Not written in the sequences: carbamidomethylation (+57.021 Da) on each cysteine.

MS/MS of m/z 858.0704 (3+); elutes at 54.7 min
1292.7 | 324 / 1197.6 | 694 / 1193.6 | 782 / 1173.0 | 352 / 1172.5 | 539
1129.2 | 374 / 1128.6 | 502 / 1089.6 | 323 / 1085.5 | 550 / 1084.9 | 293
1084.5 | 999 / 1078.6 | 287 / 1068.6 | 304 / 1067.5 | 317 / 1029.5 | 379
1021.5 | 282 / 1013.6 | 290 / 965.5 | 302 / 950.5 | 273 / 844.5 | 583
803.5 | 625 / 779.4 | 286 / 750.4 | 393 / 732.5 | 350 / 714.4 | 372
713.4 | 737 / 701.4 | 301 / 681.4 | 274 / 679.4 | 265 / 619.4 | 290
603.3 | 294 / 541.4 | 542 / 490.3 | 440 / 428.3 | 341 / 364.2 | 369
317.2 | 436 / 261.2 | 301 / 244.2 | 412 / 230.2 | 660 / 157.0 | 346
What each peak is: 679.4 is y5 | 750.4 is y6 | 1067.5 is y8 | 1128.6 is y19++ | 1172.5 is y20++ | 230.2 is b2 | 317.2 is b3
Matches: {"TQSPLLAHINDDAEMWANMWTK": "60%", "anything else": "40%"}

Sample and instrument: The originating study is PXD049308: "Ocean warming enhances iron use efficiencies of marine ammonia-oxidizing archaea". Organism(s): Nitrosopumilus maritimus SCM1. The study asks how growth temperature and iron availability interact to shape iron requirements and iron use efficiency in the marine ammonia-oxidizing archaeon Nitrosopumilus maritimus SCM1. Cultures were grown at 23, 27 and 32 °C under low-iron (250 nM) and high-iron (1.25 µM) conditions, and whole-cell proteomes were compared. The sample: strain: SCM1; material: whole cells; medium: trace metal clean medium with 1 mM ammonia. Proteins were subjected to digestion with trypsin. Note that the instrument was Orbitrap Fusion. Low-resolution MS/MS; allow 0.5 m/z on fragment masses.